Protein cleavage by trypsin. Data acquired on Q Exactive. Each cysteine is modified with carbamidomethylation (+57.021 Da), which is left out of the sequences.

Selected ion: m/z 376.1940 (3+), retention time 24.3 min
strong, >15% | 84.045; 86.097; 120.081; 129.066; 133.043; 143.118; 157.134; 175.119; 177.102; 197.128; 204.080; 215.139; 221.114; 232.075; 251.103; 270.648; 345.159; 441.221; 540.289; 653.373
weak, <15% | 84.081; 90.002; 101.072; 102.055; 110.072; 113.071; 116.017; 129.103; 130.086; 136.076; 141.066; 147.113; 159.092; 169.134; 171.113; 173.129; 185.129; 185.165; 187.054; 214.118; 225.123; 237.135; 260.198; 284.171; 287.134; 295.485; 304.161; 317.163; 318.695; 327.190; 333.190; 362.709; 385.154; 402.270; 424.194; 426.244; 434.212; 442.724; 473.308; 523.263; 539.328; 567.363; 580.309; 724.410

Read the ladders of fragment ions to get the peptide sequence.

Precursor m/z = 376.1940, charge = 3+, neutral mass = 1125.560 Da.

Beginning at water plus a proton (19.018), read the y ions from the C-terminus:
y1 175.119: +156.101 = R
y2 304.161: +129.042 = E
y3 441.221: +137.060 = H
y4 540.289: +99.068 = V
y5 653.373: +113.084 = L/I
y6 724.410: +71.037 = A
Between the last y ion and the whole peptide (MH+): 402.16 = an unresolved gap

From these steps alone: [gap 402.16]ALVHER. Each L may be isoleucine.

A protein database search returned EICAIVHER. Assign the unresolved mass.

- EIC(cam): calculated 402.157, observed 402.16
Its calculated mass is 1125.560 Da, and the precursor gives 1125.560.

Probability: 0.99
Annotated peaks:
ion	m/z
imm(E-H2O)	84.045
imm(L/I)	86.097
a(1)	102.055
imm(H)	110.072
imm(C(cam))	133.043
internal-AI-CO	157.134
y(1)	175.119
internal-AI	185.129
internal-CA-CO	204.080
a(2)	215.139
y(3)++	221.114
b(2)-H2O	225.123
internal-CA	232.075
internal-VH	237.135
y(4)++	270.648
y(2)-NH3	287.134
y(7)+++	295.485
y(2)	304.161
y(5)++	327.190
internal-ICA	345.159
y(6)++	362.709
b(3)-H2O	385.154
y(3)-NH3	424.194
y(7)-NH3++	434.212
y(3)	441.221
y(7)++	442.724
y(4)-NH3	523.263
y(4)	540.289
y(5)	653.373
y(6)	724.410